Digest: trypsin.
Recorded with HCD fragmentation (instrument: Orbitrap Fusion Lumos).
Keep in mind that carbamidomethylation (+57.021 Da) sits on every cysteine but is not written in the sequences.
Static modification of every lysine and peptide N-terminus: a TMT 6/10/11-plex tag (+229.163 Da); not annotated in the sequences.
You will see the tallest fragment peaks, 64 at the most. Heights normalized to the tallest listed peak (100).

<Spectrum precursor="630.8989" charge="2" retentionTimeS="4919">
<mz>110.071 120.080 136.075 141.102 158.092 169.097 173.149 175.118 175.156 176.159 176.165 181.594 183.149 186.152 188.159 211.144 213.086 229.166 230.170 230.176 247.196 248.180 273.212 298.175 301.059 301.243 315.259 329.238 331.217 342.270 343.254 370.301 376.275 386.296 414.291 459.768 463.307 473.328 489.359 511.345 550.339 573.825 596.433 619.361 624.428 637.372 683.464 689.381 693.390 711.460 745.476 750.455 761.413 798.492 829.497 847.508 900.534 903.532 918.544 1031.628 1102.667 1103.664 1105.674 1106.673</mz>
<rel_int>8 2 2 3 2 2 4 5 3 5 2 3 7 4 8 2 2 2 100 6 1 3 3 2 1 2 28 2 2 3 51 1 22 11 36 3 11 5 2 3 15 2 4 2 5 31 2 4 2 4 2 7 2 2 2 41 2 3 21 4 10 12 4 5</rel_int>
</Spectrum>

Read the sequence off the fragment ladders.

Precursor m/z = 630.8989, charge = 2+, neutral mass = 1259.783 Da.

We read the y series from the C-terminus, starting from water plus a proton (19.018):
y1 376.275: +357.257 = K(+229.16)
y2 463.307: +87.032 = S
y3 550.339: +87.032 = S
y4 637.372: +87.033 = S
y5 750.455: +113.083 = L/I
y6 847.508: +97.053 = P
y7 918.544: +71.036 = A
From the final y ion to the whole peptide (MH+): 342.25 = L/I with the terminal +229.16

b series, read from the N-terminus, starting from a proton (1.007):
b1 343.254: +342.247 = L/I with the terminal +229.16
b2 414.291: +71.037 = A
b3 511.345: +97.054 = P
b4 624.428: +113.083 = L/I
b5 711.460: +87.032 = S
b6 798.492: +87.032 = S
Remaining mass between the last b ion and MH+ - H2O: 444.29 = a mass that would fit K(+229.16) + S

The peptide assignment is LAPISSSK, for which the calculated mass is 1259.785 Da. Note that the steps do not separate L from I.

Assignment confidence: secure, 99%
Annotation:
  230.170 cleaved tag
  343.254 b1
  847.508 y6
  414.291 b2
  637.372 y4
  315.259 a1
  376.275 y1
  918.544 y7
  550.339 y3
  463.307 y2
  386.296 a2
  183.149 PI-CO internal
  750.455 y5
  624.428 b4
  596.433 a4
  711.460 b5
  141.102 AP-CO internal
  511.345 b3
  298.175 PIS internal
  211.144 PI internal
  829.497 y6-H2O
  619.361 y4-H2O
  169.097 AP internal
  683.464 a5
  798.492 b6
  900.534 y7-H2O